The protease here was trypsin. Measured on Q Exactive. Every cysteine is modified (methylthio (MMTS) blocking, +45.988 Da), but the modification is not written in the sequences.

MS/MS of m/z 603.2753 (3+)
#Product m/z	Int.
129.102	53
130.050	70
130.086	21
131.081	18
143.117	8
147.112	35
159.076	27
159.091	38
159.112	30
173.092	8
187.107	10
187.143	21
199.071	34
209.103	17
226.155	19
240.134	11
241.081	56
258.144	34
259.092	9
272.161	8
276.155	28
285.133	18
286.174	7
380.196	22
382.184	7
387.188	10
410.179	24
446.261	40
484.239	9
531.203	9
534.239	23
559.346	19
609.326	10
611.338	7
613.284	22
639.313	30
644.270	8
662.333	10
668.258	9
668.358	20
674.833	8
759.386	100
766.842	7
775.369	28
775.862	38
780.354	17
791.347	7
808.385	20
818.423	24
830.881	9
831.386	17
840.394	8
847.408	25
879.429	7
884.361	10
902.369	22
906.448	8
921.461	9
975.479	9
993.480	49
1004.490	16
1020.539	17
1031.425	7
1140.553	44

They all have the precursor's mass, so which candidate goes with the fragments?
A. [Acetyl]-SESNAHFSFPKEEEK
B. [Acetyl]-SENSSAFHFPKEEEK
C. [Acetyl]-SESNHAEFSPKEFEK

It's A: [Acetyl]-SESNAHFSFPKEEEK. Compare the matched b and y ions: 18 for A, 13 for B and 10 for C.

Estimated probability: 99%
What each peak is: 129.102 [y1-H2O], 130.050 [b1], 130.086 [y1-NH3], 147.112 [y1], 209.103 [internal AH], 226.155 [internal PK], 241.081 [b2-H2O], 258.144 [y2-H2O], 259.092 [b2], 276.155 [y2], 285.133 [internal HF], 380.196 [y6(2+)], 387.188 [y3-H2O], 410.179 [internal SNAH], 484.239 [internal PKEE], 531.203 [b5], 534.239 [y4], 613.284 [internal PKEEE], 639.313 [y10(2+)], 662.333 [y5], 668.258 [b6], 674.833 [y11(2+)], 759.386 [y6], 766.842 [b13(2+)], 775.369 [y13(2+)], 830.881 [y14-H2O(2+)], 831.386 [y14-H2O(2+) iso1], 884.361 [b8-H2O], 902.369 [b8], 906.448 [y7], 975.479 [y8-H2O], 993.480 [y8], 1031.425 [b9-H2O], 1140.553 [y9]